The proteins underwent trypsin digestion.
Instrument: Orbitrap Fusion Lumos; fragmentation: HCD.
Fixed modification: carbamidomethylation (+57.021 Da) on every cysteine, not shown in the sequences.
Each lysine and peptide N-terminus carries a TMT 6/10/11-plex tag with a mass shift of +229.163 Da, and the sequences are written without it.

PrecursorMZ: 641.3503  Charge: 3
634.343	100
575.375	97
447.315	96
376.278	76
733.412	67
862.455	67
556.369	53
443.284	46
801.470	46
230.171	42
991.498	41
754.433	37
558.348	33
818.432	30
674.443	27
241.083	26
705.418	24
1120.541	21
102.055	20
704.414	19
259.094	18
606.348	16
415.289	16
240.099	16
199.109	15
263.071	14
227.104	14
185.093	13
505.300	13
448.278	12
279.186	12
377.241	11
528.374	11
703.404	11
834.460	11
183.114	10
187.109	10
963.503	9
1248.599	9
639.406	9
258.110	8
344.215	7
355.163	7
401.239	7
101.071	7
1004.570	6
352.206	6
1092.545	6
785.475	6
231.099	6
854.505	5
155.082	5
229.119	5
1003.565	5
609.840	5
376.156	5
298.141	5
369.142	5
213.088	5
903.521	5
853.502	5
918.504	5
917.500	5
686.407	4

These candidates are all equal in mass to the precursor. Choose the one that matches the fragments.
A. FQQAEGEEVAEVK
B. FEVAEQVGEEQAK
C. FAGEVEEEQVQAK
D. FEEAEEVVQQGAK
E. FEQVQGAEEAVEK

Result: C, FAGEVEEEQVQAK.

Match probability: 99%
Labelled peaks: 376.278 is y1 | 447.315 is y2 | 575.375 is y3 | 674.443 is y4 | 377.241 is b1 | 448.278 is b2 | 505.300 is b3 | 634.343 is b4 | 733.412 is b5 | 862.455 is b6 | 991.498 is b7 | 1120.541 is b8 | 1248.599 is b9 | 558.348 is y3-17 | 785.475 is y5-17 | 606.348 is a4 | 705.418 is a5 | 834.460 is a6 | 963.503 is a7 | 1092.545 is a8 | 229.119 is int. EV | 231.099 is int. EE-28 | 240.099 is int. EQ-18 | 241.083 is int. EE-18 | 258.110 is int. EQ | 259.094 is int. EE | 101.071 is Q immonium | 102.055 is E immonium | 230.171 is whole tag
Probable co-eluting peptide: GGVIM[+15.9949]DVTTPEQAK, charge 3, m/z 640.69; its peaks: 344.215 is b2 | 443.284 is b3 | 556.369 is b4 | 703.404 is b5 | 704.414 is y4 | 801.470 is y5 | 818.432 is b6 | 917.500 is b7 | 1003.565 is y7